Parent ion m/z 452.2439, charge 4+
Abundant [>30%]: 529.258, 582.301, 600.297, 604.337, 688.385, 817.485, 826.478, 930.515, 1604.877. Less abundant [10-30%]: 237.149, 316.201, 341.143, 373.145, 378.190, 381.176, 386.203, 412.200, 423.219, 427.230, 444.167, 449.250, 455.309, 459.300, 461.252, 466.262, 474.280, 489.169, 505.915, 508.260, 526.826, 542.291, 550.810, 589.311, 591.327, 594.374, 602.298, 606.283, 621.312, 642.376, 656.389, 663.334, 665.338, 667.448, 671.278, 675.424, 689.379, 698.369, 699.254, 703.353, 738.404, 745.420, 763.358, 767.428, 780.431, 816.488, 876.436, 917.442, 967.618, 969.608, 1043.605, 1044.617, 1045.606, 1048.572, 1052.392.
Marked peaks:
589.31 → y5+
688.39 → y6+ +V
816.49 → y7+ +K
930.52 → y8+ +N
1043.61 → y9+ +L
529.26 → b5+
600.30 → b6+ +A
763.36 → b7+ +Y
876.44 → b8+ +L
665.34 → b12-NH3++
1044.62 → y9+ M+1
Leading candidate: KDVDAAYLNKVELEAK, probable
Mods: none
Elemental formula: C80H132N20O27
Calculated monoisotopic mass: 1804.9571 Da
Precursor mass error: -5.9 ppm
Explained intensity: 27%
Cleavages seen: 7 of 15
Protein's organism: Homo sapiens
Observed mass: 1804.946 Da
Order taken from the database: K1-A5, E12-K16

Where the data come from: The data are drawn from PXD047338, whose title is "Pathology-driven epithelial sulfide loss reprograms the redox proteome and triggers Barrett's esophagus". Sample source (organism): Homo sapiens. Conditions of this sample: material: esophageal biopsy. The digesting enzyme was trypsin. Instrument | timsTOF Pro 2.